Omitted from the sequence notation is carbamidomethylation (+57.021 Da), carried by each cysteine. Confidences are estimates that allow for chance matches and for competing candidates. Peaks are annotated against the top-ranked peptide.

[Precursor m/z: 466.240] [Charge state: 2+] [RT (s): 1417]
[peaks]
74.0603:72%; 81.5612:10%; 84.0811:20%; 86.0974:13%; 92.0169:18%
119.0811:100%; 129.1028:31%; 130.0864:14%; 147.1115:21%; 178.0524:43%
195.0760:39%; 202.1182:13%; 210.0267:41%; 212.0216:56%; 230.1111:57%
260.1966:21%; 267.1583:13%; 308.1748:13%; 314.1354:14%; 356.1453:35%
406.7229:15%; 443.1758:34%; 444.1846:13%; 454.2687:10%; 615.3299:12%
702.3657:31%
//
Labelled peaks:
mz,ion
147.1115,y1 +K
260.1966,y2 +L
615.3299,y5 +PEE
308.1748,y5(2+)
702.3657,y6 +S
230.1111,b2 +TQ
129.1028,y1-H2O
130.0864,y1-NH3
74.0603,a1
202.1182,a2
314.1354,internal-SPE
356.1453,internal-PEE
443.1758,internal-SPEE
84.0811,imm K-NH3
86.0974,imm L/I
Candidate peptides:
#1 TQSPEELK - 95%
Mods: none; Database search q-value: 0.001; Species: Streptococcus pneumoniae; Order not shown by the fragments: T1-Q2, P4-E6

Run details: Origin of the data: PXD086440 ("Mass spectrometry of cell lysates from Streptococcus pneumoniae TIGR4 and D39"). Species listed for the study: Streptococcus pneumoniae TIGR4 and Streptococcus pneumoniae D39. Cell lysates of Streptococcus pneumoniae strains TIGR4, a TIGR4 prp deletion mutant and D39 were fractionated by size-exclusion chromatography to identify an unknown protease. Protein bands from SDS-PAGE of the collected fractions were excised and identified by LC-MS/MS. The proteins had been digested by trypsin. MS instrument: Q Exactive HF.